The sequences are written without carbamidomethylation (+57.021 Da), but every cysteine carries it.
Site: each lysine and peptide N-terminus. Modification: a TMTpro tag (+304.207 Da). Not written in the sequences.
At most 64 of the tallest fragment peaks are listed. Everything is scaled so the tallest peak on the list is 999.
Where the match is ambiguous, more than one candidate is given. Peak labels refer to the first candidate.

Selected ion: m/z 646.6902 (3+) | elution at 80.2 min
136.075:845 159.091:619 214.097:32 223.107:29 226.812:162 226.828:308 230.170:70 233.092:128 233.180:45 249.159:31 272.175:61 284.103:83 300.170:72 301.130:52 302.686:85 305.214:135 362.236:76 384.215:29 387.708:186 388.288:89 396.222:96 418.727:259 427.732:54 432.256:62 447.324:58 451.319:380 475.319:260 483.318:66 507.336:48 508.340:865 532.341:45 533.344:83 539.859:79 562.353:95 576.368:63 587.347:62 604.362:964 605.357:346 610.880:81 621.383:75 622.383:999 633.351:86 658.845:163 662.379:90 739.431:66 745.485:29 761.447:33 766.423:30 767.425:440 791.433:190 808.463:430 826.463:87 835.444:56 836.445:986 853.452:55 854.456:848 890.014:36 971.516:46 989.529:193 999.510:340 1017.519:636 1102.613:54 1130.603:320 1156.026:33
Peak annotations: 136.075 imm. Y, 159.091 imm. W, 272.175 int LW-CO, 300.170 int LW, 301.130 int WN, 305.214 intact tag, 362.236 b1, 396.222 y4-NH3^2, 447.324 a2, 451.319 y1, 475.319 b2, 508.340 y2, 576.368 a3, 604.362 b3, 605.357 y3-NH3, 622.383 y3, 658.845 y8-H2O^2, 739.431 a4, 767.425 b4, 791.433 y4-NH3, 808.463 y4, 826.463 a5, 836.445 b5-H2O, 854.456 b5, 989.529 a6, 999.510 b6-H2O, 1017.519 b6, 1102.613 a7, 1130.603 b7
Best hit: GLEYSYLWNGK, 99%
PTMs: only the fixed ones; Chemical formula: C79[13C]14H138N16[15N]4O24; Calculated mass: 1937.0544 Da; Mass error: -2.9 ppm; Organism: Bdellovibrio bacteriovorus

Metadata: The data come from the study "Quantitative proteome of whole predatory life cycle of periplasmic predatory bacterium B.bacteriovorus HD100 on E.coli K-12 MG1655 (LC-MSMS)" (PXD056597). The material is from Bdellovibrio bacteriovorus HD100. Conditions of this sample: strain: HD100 and K-12 MG1655; material: cell pellet; genotype: wild type; medium: Ca/HEPES buffer. The digesting enzyme was trypsin. The spectra were recorded on Orbitrap Fusion Lumos.